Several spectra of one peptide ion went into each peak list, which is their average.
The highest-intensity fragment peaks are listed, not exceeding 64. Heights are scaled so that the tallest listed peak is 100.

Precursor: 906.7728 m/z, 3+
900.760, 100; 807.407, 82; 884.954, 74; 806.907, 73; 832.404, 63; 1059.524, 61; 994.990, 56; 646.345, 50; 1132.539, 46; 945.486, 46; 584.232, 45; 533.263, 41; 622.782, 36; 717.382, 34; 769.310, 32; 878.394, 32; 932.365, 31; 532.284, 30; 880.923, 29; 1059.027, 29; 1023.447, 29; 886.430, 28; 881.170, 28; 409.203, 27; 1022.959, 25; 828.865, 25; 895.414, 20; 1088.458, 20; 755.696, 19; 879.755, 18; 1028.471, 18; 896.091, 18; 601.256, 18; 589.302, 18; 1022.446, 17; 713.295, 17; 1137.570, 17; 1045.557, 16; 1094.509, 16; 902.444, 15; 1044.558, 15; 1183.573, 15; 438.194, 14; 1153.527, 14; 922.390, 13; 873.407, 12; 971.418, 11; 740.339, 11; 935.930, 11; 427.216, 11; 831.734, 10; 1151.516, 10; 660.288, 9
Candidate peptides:
#1 EPEVM[+15.9949]QGYGVRPDAEVLDAIDTAAR (fairly confident, 90%)
Modifications: oxidation on M5
Chemical formula: C115H184N32O42S
Cleavages seen: 11 of 24
Assignments: 533.263 (y5), 584.232 (b5-H2O), 601.256 (internal-PEVM[+15.9949]Q), 622.782 (b11-H2O(2+)), 646.345 (y6), 717.382 (y7), 769.310 (b7-H2O), 806.907 (y15(2+)), 807.407 (y15(2+) M+1), 828.865 (b15-H2O(2+)), 832.404 (y8), 878.394 (b16-H2O(2+)), 884.954 (y17(2+)), 900.760 (precursor-H2O(3+)), 932.365 (b8-H2O), 945.486 (y9), 994.990 (y19(2+)), 1028.471 (b19-NH3(2+)), 1044.558 (y10), 1045.557 (y10 M+1), 1059.027 (y20(2+)), 1059.524 (y20(2+) M+1), 1088.458 (b10-H2O), 1132.539 (y21(2+))

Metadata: The biological source of the sample is Zea mays. Fragmentation used: CID.